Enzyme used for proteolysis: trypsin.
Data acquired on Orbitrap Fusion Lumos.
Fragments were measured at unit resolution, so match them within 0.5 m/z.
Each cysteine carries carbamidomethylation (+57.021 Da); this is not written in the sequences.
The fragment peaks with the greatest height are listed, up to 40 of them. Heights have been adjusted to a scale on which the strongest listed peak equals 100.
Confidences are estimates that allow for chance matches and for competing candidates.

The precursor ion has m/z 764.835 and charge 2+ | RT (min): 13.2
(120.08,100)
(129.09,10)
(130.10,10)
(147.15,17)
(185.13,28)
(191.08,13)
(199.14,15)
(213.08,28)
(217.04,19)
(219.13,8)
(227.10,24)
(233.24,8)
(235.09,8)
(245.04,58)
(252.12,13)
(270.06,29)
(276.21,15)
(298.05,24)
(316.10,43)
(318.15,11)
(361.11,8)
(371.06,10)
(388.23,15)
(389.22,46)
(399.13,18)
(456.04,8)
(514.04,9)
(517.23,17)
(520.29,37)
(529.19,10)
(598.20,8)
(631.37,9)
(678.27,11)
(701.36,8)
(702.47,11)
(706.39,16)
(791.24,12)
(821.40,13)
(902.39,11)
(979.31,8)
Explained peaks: 120.08 immonium F | 129.09 y1-H2O | 130.10 y1-NH3 | 147.15 y1 | 217.04 a2 | 227.10 b2-H2O | 245.04 b2 | 276.21 y2 | 298.05 b3-H2O | 316.10 b3 | 389.22 y3 | 520.29 y4 | 706.39 y5 | 821.40 y6
Suggested sequence: EDAFSGTDWMLEK
Assignment confidence: confident, 99%
Mods: none; Molecular formula: C67H97N15O24S; Monoisotopic mass: 1527.6552 Da; Intensity explained: 56%; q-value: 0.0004; Residues the ladder does not order: E1-D2, F4-T7